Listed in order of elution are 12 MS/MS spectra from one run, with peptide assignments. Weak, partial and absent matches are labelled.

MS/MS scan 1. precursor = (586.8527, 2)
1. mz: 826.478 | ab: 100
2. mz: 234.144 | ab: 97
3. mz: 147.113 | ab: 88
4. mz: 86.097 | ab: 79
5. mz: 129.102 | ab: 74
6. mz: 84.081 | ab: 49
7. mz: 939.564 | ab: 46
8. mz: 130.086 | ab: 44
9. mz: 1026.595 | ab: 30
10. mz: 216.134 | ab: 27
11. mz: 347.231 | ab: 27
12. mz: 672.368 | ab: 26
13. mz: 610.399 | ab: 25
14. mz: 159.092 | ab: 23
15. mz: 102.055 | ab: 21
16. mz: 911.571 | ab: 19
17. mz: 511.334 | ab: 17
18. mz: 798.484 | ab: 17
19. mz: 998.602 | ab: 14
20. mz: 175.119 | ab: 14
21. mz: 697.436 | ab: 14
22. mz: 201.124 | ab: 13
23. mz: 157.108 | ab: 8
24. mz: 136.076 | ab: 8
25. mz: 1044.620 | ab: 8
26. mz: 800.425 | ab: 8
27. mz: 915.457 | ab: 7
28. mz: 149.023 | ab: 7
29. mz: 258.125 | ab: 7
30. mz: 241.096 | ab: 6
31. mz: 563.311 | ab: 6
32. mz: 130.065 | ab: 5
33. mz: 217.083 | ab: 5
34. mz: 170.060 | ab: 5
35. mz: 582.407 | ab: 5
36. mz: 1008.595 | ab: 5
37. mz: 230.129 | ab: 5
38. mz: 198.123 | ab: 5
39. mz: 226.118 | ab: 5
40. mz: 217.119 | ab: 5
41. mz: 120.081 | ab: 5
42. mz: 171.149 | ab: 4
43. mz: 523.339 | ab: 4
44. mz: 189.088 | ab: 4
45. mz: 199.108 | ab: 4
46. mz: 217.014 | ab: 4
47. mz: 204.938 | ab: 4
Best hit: RQLIVSELSK 99%
Matched intensity: 83%
Assigned peaks: y1 147.113, y2 234.144, y3 347.231, y5 563.311, b4 511.334, b5 610.399, b6 697.436, b7 826.478, b8 939.564, b9 1026.595, y1-18 129.102, y1-17 130.086, y2-18 216.134, y2-17 217.119, b9-18 1008.595, a5 582.407, a7 798.484, a8 911.571, a9 998.602, int. SE-28 189.088, int. LS 201.124, int. SE 217.083, K-17 immonium 84.081, L/I immonium 86.097, E immonium 102.055

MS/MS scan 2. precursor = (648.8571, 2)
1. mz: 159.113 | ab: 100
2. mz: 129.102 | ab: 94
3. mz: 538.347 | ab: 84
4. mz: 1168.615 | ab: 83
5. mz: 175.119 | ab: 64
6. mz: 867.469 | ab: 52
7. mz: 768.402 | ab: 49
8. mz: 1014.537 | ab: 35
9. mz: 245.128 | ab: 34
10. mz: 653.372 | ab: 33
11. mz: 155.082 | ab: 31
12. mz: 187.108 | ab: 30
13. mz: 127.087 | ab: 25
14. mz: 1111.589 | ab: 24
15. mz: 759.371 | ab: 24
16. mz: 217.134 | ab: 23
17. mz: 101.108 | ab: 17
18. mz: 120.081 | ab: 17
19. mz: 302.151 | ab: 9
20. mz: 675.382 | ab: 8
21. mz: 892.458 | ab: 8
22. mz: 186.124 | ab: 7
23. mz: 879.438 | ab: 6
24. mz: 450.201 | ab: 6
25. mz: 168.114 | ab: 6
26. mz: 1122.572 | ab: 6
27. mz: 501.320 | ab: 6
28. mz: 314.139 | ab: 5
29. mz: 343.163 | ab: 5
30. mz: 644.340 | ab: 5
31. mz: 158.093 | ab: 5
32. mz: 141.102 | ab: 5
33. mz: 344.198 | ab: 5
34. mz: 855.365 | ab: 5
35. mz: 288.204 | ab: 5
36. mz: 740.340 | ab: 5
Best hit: KGPFVDDHLLR 99%
Matched intensity: 69%
Assigned peaks: y1 175.119, y2 288.204, y4 538.347, y5 653.372, y6 768.402, y7 867.469, y8 1014.537, y9 1111.589, y10 1168.615, b2 186.124, b6 644.340, b7 759.371, y1-17 158.093, b2-18 168.114, a1 101.108, int. GP-28 127.087, int. GP 155.082, int. PF-28 217.134, int. PF 245.128, int. GPF 302.151, int. PFV 344.198, F immonium 120.081

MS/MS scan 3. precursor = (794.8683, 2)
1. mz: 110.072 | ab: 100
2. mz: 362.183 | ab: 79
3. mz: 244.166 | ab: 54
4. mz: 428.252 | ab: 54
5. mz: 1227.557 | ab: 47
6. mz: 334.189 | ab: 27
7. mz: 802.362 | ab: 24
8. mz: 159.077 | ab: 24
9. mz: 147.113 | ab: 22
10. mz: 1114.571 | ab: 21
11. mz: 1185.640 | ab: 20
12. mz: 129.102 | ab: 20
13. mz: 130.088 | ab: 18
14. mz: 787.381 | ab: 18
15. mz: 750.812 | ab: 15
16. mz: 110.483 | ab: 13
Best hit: [Gln->pyro-Glu]-QLHPDVNPGDDAAEK 60% / none of these 40%
Assigned peaks: y1 147.113, y8 802.362, y12 1227.557, b3 362.183, b7 787.381, y1-18 129.102, y1-17 130.088, a3 334.189, H immonium 110.072

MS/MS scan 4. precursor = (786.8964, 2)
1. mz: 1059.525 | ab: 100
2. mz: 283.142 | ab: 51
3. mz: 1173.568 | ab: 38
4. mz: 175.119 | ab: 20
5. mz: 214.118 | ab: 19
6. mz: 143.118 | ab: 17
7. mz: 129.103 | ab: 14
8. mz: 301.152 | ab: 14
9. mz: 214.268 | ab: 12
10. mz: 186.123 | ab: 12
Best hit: VNSVNPGDVNTGMLR 90%
Matched intensity: 85%
Assigned peaks: y1 175.119, y10 1059.525, y11 1173.568, b2 214.118, b3 301.152, b3-18 283.142, a2 186.123

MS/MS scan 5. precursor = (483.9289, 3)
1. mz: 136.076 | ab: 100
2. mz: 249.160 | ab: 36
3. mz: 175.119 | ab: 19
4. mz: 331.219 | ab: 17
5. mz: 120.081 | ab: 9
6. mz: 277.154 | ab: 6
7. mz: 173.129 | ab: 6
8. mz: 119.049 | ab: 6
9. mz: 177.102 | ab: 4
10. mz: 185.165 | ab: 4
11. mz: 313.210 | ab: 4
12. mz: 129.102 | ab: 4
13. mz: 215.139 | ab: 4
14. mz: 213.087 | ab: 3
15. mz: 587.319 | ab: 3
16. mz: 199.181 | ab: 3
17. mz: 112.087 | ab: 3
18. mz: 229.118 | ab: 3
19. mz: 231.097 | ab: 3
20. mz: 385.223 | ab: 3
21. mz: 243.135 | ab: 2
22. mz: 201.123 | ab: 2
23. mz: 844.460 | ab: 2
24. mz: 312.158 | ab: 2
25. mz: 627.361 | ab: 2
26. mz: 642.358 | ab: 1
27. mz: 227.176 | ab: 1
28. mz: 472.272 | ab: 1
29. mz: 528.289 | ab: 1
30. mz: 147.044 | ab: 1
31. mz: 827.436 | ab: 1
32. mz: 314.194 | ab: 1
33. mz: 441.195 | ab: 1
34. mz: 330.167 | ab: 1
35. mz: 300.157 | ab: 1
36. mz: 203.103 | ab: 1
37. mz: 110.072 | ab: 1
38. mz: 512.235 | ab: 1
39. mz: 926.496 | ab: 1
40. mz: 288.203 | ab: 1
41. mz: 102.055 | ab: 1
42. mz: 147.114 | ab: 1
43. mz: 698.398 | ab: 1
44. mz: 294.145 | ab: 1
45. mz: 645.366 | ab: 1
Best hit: YLETVEAVVDRR 90%
Matched intensity: 84%
Assigned peaks: y1 175.119, y2 331.219, y7 844.460, y8(2+) 472.272, y10(2+) 587.319, b2 277.154, y2-18 313.210, y2-17 314.194, y4-17 528.289, y5-17 627.361, y6-17 698.398, y7-17 827.436, y8-17 926.496, a2 249.160, int. TV-28 173.129, int. TV 201.123, int. ET-28 203.103, int. ET-18 213.087, int. LE-28 215.139, int. VE 229.118, int. ET 231.097, int. LE 243.135, int. VEA 300.157, int. ETV-18 312.158, int. ETV 330.167, E immonium 102.055, R-17 immonium 112.087, Y immonium 136.076

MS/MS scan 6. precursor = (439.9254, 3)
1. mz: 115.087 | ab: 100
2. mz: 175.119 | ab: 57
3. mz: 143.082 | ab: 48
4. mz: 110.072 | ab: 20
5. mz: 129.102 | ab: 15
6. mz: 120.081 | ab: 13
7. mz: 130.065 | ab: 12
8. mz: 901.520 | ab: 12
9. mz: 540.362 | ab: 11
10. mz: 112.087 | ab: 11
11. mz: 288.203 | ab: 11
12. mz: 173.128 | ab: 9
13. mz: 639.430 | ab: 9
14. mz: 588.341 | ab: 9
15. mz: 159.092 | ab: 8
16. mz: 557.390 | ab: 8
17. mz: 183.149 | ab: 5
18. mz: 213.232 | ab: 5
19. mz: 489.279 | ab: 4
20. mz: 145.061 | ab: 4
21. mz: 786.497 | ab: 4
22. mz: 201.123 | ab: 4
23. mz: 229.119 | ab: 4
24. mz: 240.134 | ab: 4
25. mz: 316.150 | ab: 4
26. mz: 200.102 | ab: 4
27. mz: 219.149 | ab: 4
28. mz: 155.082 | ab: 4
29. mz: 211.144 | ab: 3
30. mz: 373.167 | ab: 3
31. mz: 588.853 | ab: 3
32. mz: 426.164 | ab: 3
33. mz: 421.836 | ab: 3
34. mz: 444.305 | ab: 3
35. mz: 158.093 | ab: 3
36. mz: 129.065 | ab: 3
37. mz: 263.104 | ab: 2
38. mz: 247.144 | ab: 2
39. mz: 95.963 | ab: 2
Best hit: AAGSLDFVLIRR 90%
Matched intensity: 76%
Assigned peaks: y1 175.119, y3 444.305, y4 557.390, y10(2+) 588.341, b2 143.082, b3 200.102, y1-17 158.093, y4-17 540.362, y5-17 639.430, y6-17 786.497, y7-17 901.520, a2 115.087, int. AG 129.065, int. GS 145.061, int. SL-28 173.128, int. SL 201.123, int. FV-28 219.149, int. LD 229.119, int. FV 247.144, int. DF 263.104, int. SLD 316.150, R-17 immonium 112.087, F immonium 120.081

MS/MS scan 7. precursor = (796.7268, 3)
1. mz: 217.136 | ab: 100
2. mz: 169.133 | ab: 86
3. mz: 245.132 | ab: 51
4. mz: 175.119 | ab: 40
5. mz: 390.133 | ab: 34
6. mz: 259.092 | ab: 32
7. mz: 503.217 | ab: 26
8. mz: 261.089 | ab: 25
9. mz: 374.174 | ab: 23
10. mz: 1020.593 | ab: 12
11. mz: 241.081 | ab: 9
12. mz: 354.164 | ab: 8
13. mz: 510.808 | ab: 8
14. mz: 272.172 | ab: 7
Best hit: IMEELPFYDDDHRLQITPR 90%
Matched intensity: 77%
Assigned peaks: y1 175.119, y2 272.172, y8(2+) 510.808, b2 245.132, b3 374.174, b4 503.217, a2 217.136, int. EE-18 241.081, int. EE 259.092, int. ME 261.089, int. MEE 390.133

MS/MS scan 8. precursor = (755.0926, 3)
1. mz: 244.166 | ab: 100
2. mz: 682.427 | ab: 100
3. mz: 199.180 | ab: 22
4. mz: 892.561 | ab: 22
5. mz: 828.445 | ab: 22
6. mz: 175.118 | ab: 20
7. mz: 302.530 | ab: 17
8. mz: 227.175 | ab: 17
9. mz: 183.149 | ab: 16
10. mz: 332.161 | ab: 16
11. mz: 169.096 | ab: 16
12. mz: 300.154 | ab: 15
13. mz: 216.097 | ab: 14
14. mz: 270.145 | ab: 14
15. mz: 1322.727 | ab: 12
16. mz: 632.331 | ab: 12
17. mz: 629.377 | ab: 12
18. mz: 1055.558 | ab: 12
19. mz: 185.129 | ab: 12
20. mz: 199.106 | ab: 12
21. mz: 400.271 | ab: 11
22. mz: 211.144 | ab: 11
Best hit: RILIGEPLTSQQVDDQLLPK 90%
Matched intensity: 67%
Assigned peaks: y2 244.166, y7 828.445, b6 682.427, b8 892.561, int. PL-28 183.149, int. IL-28 199.180, int. PL 211.144, int. SQ 216.097, int. IL 227.175, int. IGE 300.154

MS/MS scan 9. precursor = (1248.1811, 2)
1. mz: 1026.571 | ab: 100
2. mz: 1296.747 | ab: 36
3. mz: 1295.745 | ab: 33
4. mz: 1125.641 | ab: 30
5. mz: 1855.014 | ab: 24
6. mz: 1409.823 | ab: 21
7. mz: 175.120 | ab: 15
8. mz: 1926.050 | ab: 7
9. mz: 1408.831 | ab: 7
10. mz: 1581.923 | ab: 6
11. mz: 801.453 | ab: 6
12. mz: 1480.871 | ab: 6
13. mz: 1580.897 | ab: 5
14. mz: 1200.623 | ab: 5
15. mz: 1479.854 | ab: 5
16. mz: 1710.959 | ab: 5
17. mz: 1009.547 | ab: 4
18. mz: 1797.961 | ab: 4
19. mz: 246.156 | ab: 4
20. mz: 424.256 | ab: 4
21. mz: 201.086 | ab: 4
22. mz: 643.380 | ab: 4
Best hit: AVAESLAGSETALGIVPQGTGNLLAR 90%
Matched intensity: 77%
Assigned peaks: y1 175.120, y2 246.156, y6 643.380, y8 801.453, y10 1026.571, y11 1125.641, y13 1295.745, y14 1408.831, y15 1479.854, y16 1580.897, b13 1200.623, y10-17 1009.547, int. AE 201.086, y13+i 1296.747

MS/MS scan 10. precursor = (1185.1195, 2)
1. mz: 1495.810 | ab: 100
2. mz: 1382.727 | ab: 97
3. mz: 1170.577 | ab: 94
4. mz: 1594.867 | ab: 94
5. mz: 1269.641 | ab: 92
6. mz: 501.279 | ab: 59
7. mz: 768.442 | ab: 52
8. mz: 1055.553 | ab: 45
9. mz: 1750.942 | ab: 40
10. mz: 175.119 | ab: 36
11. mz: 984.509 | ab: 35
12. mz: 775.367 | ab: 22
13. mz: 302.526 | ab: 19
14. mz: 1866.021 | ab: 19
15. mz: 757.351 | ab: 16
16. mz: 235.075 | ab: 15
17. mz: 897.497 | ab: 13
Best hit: GLSM[Oxidation]VDGVVLLVDASEGPLPQTR 99%
Matched intensity: 96%
Assigned peaks: y1 175.119, y4 501.279, y7 768.442, y9 984.509, y10 1055.553, y11 1170.577, y12 1269.641, y13 1382.727, y14 1495.810, y15 1594.867, y17 1750.942, y18 1866.021, b8 775.367, b8-18 757.351, int. SM[Oxidation] 235.075

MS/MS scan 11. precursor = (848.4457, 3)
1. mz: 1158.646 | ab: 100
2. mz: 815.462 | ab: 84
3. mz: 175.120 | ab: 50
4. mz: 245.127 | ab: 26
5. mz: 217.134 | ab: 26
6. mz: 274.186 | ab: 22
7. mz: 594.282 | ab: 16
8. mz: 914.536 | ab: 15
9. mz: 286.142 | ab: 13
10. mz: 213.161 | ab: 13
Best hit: AM[Oxidation]LAEAAGLDPSELPFVGELIEVR 60% / none of these 40%
Assigned peaks: y1 175.120, y2 274.186, y7 815.462, y8 914.536, y10 1158.646, int. PF-28 217.134, int. PF 245.127, int. GLD 286.142

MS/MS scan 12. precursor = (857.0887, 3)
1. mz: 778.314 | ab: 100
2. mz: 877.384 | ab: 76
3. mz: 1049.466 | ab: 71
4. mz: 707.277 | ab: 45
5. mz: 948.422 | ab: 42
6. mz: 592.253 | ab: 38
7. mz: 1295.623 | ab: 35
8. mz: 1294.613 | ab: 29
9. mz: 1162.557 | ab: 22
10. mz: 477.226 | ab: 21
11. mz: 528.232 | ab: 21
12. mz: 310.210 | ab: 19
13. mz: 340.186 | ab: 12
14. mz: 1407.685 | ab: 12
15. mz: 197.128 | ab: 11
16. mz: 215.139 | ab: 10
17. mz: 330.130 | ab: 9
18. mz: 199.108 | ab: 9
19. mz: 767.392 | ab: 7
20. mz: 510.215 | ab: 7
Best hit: VDDPTPIEDLAGAIITAVADDC[Carbamidomethyl]AAR 90%
Matched intensity: 96%
Assigned peaks: y4 477.226, y5 592.253, y6 707.277, y7 778.314, y8 877.384, y9 948.422, y10 1049.466, y11 1162.557, b3 330.130, b5 528.232, b13 1294.613, b14 1407.685, b5-18 510.215, int. IT-18 197.128, int. PT 199.108, int. IT 215.139, int. PIE 340.186, b13+i 1295.623

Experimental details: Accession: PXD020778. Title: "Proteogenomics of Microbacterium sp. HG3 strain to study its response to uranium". Organism(s): Microbacterium sp. Recorded for this sample: strain: HG3. Proteins were digested with trypsin. Recorded on Q Exactive HF.